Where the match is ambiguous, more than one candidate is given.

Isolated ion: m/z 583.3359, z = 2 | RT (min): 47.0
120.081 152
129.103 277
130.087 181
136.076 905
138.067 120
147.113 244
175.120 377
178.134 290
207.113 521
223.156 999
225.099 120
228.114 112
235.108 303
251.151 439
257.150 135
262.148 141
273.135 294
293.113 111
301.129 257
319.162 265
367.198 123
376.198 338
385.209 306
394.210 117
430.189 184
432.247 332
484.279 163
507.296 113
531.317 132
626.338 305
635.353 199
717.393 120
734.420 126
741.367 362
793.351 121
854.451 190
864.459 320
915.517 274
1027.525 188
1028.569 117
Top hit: HIE(me)IQVLGDK
Confidence in the match: high, 90%
Mods: methylation on E3; Elemental formula: C52H88N14O16; Mass error: +6.0 ppm; Matched intensity: 46%; Bonds covered: 7 of 9
Fragment ions: 147.113 -> y1, 319.162 -> y3, 432.247 -> y4, 531.317 -> y5, 915.517 -> y8, 251.151 -> b2, 394.210 -> b3, 507.296 -> b4, 635.353 -> b5, 734.420 -> b6, 129.103 -> y1-H2O, 130.087 -> y1-NH3, 376.198 -> b3-H2O, 717.393 -> b6-NH3, 223.156 -> a2, 367.198 -> int. E(me)IQ-H2O, 385.209 -> int. E(me)IQ, 484.279 -> int. E(me)IQV

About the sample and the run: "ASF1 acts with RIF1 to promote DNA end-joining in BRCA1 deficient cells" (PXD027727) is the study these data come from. Organism: Homo sapiens. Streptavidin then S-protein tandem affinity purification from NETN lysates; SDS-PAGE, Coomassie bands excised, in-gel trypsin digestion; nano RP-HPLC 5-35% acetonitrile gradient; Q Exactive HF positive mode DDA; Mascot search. The digesting enzyme was trypsin. Acquisition details: instrument Q Exactive HF, fragmentation HCD.